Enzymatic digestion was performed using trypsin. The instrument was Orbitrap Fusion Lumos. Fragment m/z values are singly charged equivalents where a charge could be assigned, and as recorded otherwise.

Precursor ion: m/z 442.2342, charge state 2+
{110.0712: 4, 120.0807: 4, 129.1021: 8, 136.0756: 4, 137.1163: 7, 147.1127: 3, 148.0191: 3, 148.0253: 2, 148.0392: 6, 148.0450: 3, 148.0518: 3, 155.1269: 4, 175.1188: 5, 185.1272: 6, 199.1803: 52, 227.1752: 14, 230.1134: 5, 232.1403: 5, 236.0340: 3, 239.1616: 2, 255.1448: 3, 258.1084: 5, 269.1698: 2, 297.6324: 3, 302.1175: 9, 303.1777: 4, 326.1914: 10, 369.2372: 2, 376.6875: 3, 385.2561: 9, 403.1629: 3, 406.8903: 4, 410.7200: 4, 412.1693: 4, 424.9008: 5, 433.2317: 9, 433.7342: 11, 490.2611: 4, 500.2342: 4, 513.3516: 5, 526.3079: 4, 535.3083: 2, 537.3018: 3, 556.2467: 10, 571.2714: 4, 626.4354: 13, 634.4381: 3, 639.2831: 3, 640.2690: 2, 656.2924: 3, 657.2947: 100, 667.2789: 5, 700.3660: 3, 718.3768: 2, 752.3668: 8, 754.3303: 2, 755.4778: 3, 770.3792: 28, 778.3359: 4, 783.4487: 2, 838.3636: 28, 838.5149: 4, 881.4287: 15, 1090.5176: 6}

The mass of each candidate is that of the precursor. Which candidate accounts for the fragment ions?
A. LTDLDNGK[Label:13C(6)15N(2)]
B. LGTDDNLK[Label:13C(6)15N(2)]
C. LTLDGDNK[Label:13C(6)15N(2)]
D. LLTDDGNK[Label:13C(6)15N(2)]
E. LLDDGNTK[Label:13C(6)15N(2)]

D.

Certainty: secure
Ions assigned: 137.1163 y1-H2O, 155.1269 y1, 199.1803 a2, 227.1752 b2, 269.1698 y2, 326.1914 y3, 376.6875 y7-H2O 2+, 433.2317 precursor-H2O 2+, 556.2467 y5, 639.2831 y6-H2O, 640.2690 y6-NH3, 657.2947 y6, 752.3668 y7-H2O, 770.3792 y7